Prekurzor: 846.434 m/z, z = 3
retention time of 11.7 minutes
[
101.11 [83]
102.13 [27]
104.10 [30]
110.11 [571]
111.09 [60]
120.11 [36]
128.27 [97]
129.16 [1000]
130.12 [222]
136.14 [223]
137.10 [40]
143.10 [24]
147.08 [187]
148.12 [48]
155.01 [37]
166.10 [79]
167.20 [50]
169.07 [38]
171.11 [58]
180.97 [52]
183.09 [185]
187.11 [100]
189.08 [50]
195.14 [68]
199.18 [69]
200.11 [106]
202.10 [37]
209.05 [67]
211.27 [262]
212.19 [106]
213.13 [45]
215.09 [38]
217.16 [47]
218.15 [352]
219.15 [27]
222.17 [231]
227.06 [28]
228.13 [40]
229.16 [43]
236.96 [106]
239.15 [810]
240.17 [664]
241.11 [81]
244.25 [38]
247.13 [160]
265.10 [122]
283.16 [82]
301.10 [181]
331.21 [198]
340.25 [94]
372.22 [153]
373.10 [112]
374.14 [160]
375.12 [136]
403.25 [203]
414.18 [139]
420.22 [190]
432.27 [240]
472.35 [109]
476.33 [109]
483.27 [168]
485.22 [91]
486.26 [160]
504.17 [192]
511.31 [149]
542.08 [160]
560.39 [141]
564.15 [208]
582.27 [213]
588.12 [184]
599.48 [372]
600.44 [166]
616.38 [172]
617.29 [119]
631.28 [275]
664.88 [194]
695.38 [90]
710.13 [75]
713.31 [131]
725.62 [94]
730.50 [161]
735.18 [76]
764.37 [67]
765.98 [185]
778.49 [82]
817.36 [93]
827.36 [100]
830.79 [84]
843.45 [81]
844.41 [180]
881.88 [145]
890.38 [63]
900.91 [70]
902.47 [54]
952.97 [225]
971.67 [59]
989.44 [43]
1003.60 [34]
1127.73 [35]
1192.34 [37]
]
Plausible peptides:
1. QKYTLPLYHAMMGGSEVAQTLAK | 0.99
Calculated monoisotopic mass: 2536.2818 Da
Bonds covered: 11 of 22
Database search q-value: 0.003
Measured neutral mass: 2536.280 Da
What each peak is: {"101.11": "a1", "104.10": "immonium M", "110.11": "immonium H", "129.16": "b2²⁺ or y1-H2O", "136.14": "immonium Y", "147.08": "y1", "166.10": "y3²⁺", "200.11": "y2-H2O", "218.15": "y2", "229.16": "a2", "239.15": "b2-H2O", "331.21": "y3", "420.22": "b3", "432.27": "y4", "504.17": "b8²⁺ or b4-NH3", "560.39": "y5", "599.48": "b10-H2O²⁺", "616.38": "b5-H2O", "631.28": "y6", "664.88": "b11-H2O²⁺", "713.31": "b6-H2O or y7-NH3", "730.50": "y7 or b12-H2O²⁺", "765.98": "y15²⁺", "844.41": "b7", "952.97": "y18²⁺", "1003.60": "y10"}

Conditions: Digestion enzyme: trypsin. For these measurements the instrument was Orbitrap Fusion Lumos. Fragments were measured at unit resolution, so match them within 0.5 m/z.